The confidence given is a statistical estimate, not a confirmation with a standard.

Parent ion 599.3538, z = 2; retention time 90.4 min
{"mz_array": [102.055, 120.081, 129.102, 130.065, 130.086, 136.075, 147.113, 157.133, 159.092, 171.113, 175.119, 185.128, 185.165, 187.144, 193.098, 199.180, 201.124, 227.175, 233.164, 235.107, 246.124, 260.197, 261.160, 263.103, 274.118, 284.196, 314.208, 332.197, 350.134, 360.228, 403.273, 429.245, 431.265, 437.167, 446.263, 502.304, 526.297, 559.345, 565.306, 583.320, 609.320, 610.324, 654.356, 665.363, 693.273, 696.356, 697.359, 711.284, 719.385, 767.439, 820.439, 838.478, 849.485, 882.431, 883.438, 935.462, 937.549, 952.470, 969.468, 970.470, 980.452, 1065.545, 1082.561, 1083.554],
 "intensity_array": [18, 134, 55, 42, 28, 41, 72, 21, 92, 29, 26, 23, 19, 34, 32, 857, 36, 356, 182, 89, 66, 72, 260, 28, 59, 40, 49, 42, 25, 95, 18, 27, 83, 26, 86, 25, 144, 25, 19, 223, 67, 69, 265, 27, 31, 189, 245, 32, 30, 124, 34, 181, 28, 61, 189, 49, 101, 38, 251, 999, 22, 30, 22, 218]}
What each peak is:
147.11  y1
332.20  y4
429.25  y5
526.30  y6
583.32  y7
654.36  y8
767.44  y9
838.48  y10
937.55  y11
261.16  b2
360.23  b3
431.27  b4
129.10  y1-H2O
130.09  y1-NH3
233.16  a2
403.27  a4
284.20  int(LVA)
120.08  immonium F
Top candidate: FLVAIAGPPGAGK
Match confidence: 99%
Modified residues: none; Elemental formula: C57H92N14O14; Precursor mass error: +1.1 ppm; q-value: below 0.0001
Likely interfering peptide: ILSWSYGEIK, charge 2, m/z 598.32; its peaks: b2 227.18, y2 260.20, b3 314.21, y4 446.26, y5 609.32, y6 696.36, y7 882.43, y8 969.47

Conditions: Enzymatic digestion was performed using trypsin. Run on Orbitrap Exploris 480, fragmented with HCD.